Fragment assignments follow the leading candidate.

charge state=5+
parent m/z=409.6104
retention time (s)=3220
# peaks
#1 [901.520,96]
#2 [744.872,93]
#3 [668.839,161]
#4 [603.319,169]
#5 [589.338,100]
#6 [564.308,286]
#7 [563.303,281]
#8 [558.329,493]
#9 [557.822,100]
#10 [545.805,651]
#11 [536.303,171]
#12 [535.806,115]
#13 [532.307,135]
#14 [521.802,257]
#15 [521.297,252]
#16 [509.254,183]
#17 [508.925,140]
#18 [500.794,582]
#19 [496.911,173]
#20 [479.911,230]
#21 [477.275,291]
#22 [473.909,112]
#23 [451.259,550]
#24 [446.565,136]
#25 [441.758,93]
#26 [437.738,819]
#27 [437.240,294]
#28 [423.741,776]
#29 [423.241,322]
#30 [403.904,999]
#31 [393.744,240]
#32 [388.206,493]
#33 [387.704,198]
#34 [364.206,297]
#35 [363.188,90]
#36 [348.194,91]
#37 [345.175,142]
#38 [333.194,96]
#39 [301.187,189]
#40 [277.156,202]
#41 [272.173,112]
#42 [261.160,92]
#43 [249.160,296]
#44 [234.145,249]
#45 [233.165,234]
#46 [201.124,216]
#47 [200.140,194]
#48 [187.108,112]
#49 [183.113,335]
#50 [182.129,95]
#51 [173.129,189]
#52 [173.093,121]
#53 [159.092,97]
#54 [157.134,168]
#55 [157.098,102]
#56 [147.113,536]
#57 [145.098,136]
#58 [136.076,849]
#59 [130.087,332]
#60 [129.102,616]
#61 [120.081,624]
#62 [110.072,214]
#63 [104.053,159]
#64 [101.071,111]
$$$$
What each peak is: 272.173 y2 +PR; 441.758 y7 2+; 477.275 y8 2+ +A; 545.805 y9 2+ +H; 364.206 y9 3+; 603.319 y10 2+ +D; 668.839 y11 2+ +M; 479.911 y12 3+ +T; 508.925 y13 3+ +S; 277.156 b2 +YL; 348.194 b3 +A; 249.160 a2; 104.053 imm M; 110.072 imm H; 120.081 imm F; 136.076 imm Y
Peptide: YLATASTMDHARHGFLPR
Conf.: 99%
Formula: C90H138N28O25S
Share of listed intensity explained: 26%
Bond coverage: 10 of 17
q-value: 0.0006
From protein: Myelin basic protein (Mbp, P04370)
Taxon: Mus musculus
Observed mass: 2043.016 Da
Residues the ladder does not order: Y1-L2, T4-A5, R12-L16, P17-R18

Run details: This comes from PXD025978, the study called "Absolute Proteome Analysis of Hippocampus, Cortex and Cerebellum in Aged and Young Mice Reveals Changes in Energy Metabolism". The biological material was derived from Mus musculus. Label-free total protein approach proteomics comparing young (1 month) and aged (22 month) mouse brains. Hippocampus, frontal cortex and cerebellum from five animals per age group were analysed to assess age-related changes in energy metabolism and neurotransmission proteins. Sample details: strain: C57BL/10J; extract: SDS lysate, MED FASP LysC and trypsin digest. The proteins were cleaved with trypsin. These are HCD spectra acquired on Q Exactive HF.